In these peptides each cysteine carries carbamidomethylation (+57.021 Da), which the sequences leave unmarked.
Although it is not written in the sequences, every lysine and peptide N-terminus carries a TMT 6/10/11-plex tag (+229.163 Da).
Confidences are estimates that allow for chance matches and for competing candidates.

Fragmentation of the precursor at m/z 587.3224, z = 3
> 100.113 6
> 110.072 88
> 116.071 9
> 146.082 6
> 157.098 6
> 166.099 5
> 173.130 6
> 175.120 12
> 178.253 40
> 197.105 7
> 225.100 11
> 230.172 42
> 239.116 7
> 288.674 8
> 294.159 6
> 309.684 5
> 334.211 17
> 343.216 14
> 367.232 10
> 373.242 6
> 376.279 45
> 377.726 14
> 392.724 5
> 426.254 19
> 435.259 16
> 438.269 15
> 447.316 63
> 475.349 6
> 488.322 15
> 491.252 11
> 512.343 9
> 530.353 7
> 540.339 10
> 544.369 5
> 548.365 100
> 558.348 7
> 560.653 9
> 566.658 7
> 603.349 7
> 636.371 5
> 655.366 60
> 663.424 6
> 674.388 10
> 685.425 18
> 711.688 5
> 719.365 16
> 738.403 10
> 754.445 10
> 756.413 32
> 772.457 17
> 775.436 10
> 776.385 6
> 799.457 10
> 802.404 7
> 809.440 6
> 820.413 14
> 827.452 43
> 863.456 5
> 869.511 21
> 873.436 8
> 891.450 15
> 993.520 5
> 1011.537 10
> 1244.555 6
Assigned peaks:
ion	m/z
imm. H	110.072
int SH-CO	197.105
int SH	225.100
intact tag	230.172
int HT	239.116
y4-H2O²⁺	334.211
y4²⁺	343.216
y1	376.279
y5-H2O²⁺	377.726
y6-H2O²⁺	426.254
y6²⁺	435.259
y2	447.316
b2	491.252
y3-H2O	530.353
b3-CH4SO	540.339
y3	548.365
b4-CH4SO	655.366
y4	685.425
b4	719.365
y5-H2O	754.445
b5-CH4SO	756.413
y5	772.457
b5-H2O	802.404
b5	820.413
b6-CH4SO	827.452
a6	863.456
y6	869.511
b6-H2O	873.436
b6	891.450
b8-CH4SO	1011.537
Match: M[Oxidation]NIDTAPSHTAK
Certainty: very high
Modified residues: oxidation on M1
Calculated mass: 1758.9340 Da
Precursor mass error: +6.4 ppm
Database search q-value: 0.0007
Measured neutral mass: 1758.945 Da

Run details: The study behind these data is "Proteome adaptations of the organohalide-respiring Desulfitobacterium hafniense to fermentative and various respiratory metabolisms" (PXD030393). Species of origin: Desulfitobacterium hafniense DCB-2. Experimental condition: strain: DCB-2; material: cells; extract: OFF-Gel peptide fraction; fraction: 10. The proteins were cleaved with trypsin. Fragmentation by HCD; spectra measured on Orbitrap Fusion Lumos.